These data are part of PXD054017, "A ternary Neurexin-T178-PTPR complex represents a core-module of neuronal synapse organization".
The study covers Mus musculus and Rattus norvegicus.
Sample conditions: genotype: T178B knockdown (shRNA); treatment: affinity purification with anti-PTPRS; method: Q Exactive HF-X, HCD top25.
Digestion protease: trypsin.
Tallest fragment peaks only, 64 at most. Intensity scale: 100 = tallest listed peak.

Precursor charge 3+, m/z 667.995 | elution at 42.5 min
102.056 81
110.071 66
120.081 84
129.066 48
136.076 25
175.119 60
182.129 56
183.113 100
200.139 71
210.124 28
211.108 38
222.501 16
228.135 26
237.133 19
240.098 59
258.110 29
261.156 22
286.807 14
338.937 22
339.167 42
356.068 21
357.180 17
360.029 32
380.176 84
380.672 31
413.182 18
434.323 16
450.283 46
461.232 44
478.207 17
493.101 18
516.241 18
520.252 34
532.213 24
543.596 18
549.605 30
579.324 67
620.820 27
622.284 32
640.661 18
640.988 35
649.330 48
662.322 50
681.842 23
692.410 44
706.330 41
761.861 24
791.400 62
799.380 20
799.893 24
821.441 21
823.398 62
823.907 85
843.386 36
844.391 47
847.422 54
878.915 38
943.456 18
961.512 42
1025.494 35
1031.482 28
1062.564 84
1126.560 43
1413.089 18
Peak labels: 175.119 y1 +R | 450.283 y3 +FK | 579.324 y4 +E | 692.410 y5 +L | 821.441 y6 +E | 1025.494 y8 +GM[Oxidation] | 1126.560 y9 +T | 681.842 y11^2 +HV | 823.398 y14^2 +PGE | 228.135 b2 +QV | 357.180 b3 +E | 961.512 y8-CH4SO | 1062.564 y9-CH4SO | 791.400 y14-CH4SO^2 | 878.915 y15-H2O^2 | 210.124 b2-H2O | 211.108 b2-NH3 | 339.167 b3-H2O | 622.284 b6-H2O | 380.176 b7-H2O^2 | 380.672 b7-NH3^2 | 200.139 a2 | 662.322 precursor-NH3^3 | 237.133 int HV | 520.252 int PGEHV | 102.056 imm(E) | 110.071 imm(H) | 120.081 imm(F)
Best hit: QVEPGEHVTGM[Oxidation]ELEFKR - 0.99
Mods: oxidation on M11 | Backbone bonds with an ion: 10 of 16 | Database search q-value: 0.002 | Residues whose order the peaks leave open: Q1-V2, P4-E6, H7-V8, G10-M11, F15-K16